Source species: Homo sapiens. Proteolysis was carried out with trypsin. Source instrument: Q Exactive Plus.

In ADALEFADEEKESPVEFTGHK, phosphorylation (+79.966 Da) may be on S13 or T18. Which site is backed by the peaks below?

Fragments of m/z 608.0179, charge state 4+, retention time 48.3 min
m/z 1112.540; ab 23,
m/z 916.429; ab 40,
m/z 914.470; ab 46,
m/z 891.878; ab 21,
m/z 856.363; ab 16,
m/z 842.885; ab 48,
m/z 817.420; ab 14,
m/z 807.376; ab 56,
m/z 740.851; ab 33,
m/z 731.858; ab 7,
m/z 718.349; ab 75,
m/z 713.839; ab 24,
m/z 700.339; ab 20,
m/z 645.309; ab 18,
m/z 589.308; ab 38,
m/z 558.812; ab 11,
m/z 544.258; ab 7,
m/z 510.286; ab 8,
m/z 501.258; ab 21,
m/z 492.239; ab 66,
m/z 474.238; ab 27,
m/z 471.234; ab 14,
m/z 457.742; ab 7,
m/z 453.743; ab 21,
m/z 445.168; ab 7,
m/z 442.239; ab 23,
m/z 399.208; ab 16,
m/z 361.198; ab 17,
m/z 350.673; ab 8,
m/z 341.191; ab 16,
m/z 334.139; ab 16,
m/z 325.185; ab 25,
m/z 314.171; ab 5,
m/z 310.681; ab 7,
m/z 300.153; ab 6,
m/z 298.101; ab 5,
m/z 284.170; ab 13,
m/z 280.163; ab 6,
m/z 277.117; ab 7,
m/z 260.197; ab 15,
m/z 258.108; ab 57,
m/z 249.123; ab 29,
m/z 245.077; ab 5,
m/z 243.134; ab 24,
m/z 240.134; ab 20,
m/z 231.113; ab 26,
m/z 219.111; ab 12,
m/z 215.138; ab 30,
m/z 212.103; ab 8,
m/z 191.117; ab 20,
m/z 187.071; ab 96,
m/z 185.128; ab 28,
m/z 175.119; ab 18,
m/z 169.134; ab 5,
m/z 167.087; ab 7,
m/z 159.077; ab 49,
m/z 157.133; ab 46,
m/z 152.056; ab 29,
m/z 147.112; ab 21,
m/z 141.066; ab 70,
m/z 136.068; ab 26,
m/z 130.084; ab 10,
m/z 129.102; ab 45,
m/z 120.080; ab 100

Ion(s) y4 at 442.239, y5 at 589.308 and y8 at 914.470: match for S13, no match for T18. The modification sits at S13, so the peptide is ADALEFADEEKES[Phospho]PVEFTGHK.

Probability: 0.99
Labelled peaks: 147.11 (y1), 284.17 (y2), 341.19 (y3), 442.24 (y4), 589.31 (y5), 817.42 (y7), 914.47 (y8), 457.74 (y8^2), 891.88 (y15^2), 187.07 (b2), 258.11 (b3), 718.35 (b7), 856.36 (b15^2), 129.10 (y1-H2O), 130.08 (y1-NH3), 350.67 (y6-H2O^2), 1112.54 (y10-H3PO4), 842.89 (y15-H3PO4^2), 916.43 (y16-H3PO4^2), 700.34 (b7-H2O), 807.38 (b15-H3PO4^2), 159.08 (a2), 157.13 (internal AL-CO), 185.13 (internal AL), 191.12 (internal FA-CO), 215.14 (internal LE-CO), 219.11 (internal FA), 231.11 (internal FT-H2O), 243.13 (internal LE), 245.08 (internal DE), 249.12 (internal FT), 277.12 (internal EF), 300.15 (internal DAL), 314.17 (internal ALE), 334.14 (internal FAD), 120.08 (imm. F)